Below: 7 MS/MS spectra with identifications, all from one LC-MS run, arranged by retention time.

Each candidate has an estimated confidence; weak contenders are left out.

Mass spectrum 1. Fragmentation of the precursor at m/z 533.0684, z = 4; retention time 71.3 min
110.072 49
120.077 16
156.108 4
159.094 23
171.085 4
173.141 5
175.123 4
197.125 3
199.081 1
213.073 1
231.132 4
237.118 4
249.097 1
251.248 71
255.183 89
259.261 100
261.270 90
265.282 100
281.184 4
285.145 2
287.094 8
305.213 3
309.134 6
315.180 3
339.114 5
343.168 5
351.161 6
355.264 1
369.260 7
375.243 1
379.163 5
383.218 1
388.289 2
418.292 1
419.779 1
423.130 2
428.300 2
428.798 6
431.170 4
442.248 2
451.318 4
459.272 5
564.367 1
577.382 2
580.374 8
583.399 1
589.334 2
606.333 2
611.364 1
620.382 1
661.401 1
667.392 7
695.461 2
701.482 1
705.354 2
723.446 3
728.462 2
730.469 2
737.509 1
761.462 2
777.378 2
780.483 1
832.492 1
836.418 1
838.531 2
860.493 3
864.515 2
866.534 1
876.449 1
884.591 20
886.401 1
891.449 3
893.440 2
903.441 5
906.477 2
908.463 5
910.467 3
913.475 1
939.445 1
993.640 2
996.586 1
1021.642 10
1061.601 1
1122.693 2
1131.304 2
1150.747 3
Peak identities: y1 +K[TMTpro] = 451.318 | y3 +SE = 667.392 | y4 +L = 780.483 | b1 +[TMTpro]-K[TMTpro] = 737.509 | b1^2+ = 369.260 | b2 +F = 884.591 | b3 +H = 1021.642 | b5^2+ +EA = 611.364 | a3 = 993.640 | H immonium = 110.072 | intact tag = 305.213
ID: [TMTpro]-K[TMTpro]FHEAQLSEK[TMTpro]
ID confidence: 90%
Close rivals: -

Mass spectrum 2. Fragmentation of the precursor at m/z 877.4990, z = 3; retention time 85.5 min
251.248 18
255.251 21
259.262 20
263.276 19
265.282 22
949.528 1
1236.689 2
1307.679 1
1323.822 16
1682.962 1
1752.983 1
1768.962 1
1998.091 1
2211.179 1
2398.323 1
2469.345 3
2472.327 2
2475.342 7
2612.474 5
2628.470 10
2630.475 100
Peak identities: y6 = 1323.822 | y11 = 1768.962 | y13 +TQ = 1998.091 | b6 = 949.528 | b10 = 1307.679 | precursor = 2630.475
ID: [TMTpro]-NTITQSVSGDPEVDK[TMTpro]K[TMTpro]
ID confidence: 90%
Close rivals: -

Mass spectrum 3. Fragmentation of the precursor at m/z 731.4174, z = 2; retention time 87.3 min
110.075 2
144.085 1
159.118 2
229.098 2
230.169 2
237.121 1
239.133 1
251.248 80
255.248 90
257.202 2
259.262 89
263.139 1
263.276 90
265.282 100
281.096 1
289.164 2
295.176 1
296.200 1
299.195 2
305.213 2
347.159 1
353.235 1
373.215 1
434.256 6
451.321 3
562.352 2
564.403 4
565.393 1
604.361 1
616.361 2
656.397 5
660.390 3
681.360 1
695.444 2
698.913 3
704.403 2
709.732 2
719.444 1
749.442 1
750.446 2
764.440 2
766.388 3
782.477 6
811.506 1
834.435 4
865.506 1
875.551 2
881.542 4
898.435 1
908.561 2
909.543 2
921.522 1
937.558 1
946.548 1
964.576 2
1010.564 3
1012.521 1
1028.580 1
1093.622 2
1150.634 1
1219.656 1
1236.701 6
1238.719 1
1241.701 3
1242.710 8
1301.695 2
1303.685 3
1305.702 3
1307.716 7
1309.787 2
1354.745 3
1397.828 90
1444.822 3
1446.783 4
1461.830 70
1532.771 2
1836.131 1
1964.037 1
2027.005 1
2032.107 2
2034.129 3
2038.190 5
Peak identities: y1 +K[TMTpro] = 451.321 | y2 +L = 564.403 | y3 +M = 695.444 | y4 +S = 782.477 | y5 +V = 881.542 | y6 +M[Oxidation] = 1028.580 | b1 +[TMTpro]-E = 434.256 | b5 = 898.435 | y6-CH4SO = 964.576 | y6-H2O = 1010.564 | b3-CH4SO = 616.361 | b5-CH4SO = 834.435 | precursor = 1461.830 | intact tag = 305.213
ID: [TMTpro]-EM[Oxidation]VSMLK[TMTpro]
ID confidence: 90%
Close rivals: -

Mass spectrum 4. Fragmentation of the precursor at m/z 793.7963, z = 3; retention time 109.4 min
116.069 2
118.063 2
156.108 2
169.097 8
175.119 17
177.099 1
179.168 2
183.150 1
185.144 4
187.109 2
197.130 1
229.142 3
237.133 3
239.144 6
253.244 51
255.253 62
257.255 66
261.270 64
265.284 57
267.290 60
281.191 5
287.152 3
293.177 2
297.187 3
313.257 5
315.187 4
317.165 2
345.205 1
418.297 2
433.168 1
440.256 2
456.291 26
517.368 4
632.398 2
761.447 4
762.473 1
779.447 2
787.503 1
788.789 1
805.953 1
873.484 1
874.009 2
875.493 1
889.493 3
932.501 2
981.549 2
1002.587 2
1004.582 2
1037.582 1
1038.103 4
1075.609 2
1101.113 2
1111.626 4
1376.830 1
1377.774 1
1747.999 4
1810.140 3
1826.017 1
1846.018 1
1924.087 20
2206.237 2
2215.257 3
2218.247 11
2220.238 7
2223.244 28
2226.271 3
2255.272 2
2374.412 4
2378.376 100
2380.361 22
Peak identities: y1 +R = 175.119 | y4 +PAI = 456.291 | y13 = 1747.999 | y15^2+ +VD = 981.549 | b1 +[TMTpro]-L = 418.297 | b2 +V = 517.368 | b3 +D = 632.398 | b4 +E = 761.447 | b5 +Q = 889.493 | b6 +L = 1002.587 | b12 = 1924.087 | y14-NH3 = 1846.018 | b14-H2O^2+ = 1037.582
ID: [TMTpro]-LVDEQLSSTVK[TMTpro]DPAIR
ID confidence: 90%
Close rivals: -

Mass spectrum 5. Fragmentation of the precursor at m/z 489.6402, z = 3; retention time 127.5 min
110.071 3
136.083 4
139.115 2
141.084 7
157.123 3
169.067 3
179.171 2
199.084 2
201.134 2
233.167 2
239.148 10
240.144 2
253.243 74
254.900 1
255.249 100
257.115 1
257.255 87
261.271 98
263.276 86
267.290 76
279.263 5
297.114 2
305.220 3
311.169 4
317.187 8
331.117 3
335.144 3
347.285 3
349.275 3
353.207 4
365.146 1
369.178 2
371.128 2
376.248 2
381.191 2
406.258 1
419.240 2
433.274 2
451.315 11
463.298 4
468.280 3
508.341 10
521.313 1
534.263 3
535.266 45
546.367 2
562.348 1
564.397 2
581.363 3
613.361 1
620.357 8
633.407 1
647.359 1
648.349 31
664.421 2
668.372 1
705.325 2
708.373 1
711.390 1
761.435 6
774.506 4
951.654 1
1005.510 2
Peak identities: y1 +K[TMTpro] = 451.315 | y2 +I = 564.397 | b2 +[TMTpro]-DD = 535.266 | b3 +L = 648.349 | b4 +L = 761.435 | a3 = 620.357
ID: [TMTpro]-DDLLAAIK[TMTpro]
ID confidence: 90%
Close rivals: -

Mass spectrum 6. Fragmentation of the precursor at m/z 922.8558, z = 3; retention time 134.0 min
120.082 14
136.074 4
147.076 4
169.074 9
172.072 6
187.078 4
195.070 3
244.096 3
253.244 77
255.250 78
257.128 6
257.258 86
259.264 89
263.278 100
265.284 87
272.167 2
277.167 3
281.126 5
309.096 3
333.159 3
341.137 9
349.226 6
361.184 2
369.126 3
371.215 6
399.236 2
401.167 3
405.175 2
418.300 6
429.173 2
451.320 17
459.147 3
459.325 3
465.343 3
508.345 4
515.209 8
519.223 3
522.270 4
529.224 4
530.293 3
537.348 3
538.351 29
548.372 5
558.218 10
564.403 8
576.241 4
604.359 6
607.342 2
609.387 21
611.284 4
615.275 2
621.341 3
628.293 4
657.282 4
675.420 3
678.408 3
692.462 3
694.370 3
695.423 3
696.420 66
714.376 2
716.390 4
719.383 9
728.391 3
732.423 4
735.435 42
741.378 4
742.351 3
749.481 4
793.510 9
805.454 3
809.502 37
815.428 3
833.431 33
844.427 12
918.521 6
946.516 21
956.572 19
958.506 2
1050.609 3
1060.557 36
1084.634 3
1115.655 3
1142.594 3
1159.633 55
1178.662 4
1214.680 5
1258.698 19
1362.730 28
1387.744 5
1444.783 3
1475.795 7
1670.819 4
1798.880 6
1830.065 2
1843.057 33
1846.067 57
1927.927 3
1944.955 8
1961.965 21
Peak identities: y1 +K[TMTpro] = 451.320 | y2 +L = 564.403 | y3 +Q = 692.462 | y4 +T = 793.510 | y6 +EQ = 1050.609 | y7 +Q = 1178.662 | b4 = 735.435 | b10 = 1362.730 | b11 +L = 1475.795 | Y immonium = 136.074
ID: [TMTpro]-AYPVPTSDNILIQEQTQLK[TMTpro]
ID confidence: 90%
Close rivals: -

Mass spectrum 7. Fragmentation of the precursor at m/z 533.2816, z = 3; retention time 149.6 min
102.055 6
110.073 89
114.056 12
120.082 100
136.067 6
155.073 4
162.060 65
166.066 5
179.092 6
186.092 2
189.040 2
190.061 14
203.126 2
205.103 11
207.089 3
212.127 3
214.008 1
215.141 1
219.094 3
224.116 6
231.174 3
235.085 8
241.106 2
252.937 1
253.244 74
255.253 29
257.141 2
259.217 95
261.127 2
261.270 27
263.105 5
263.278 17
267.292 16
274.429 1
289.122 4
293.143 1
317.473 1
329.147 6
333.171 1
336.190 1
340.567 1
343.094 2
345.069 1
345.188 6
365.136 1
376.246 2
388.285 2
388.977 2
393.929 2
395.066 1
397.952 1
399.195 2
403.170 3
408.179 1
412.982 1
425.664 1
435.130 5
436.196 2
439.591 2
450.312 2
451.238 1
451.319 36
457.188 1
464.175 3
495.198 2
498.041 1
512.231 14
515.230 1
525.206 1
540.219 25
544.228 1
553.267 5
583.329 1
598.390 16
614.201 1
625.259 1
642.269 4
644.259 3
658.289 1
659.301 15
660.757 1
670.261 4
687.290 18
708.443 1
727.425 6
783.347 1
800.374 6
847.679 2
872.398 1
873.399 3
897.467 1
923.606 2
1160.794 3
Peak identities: y1 +K[TMTpro] = 451.319 | y2 +F = 598.390 | y3 +E = 727.425 | b2 +[Acetyl]-M[Oxidation]V = 289.122 | b3 +N = 403.170 | b4 +H = 540.219 | b5 +F = 687.290 | b6 +I = 800.374 | b5-NH3 = 670.261 | b6-NH3 = 783.347 | a1 = 162.060 | a2 = 261.127 | a4 = 512.231 | E immonium = 102.055 | H immonium = 110.073 | F immonium = 120.082
ID: [Acetyl]-M[Oxidation]VNHFIAEFK[TMTpro]
ID confidence: 99%
Close rivals: -

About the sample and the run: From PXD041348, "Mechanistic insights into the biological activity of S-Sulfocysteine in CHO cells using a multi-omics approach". Derived from Cricetulus griseus. Experimental condition: run type: fraction series; strain: CHO-K1 GS; material: cells; extract: tryptic peptides, high pH reversed-phase fraction; fraction: fraction 3. Digestion: trypsin. Spectrometer: timsTOF Pro.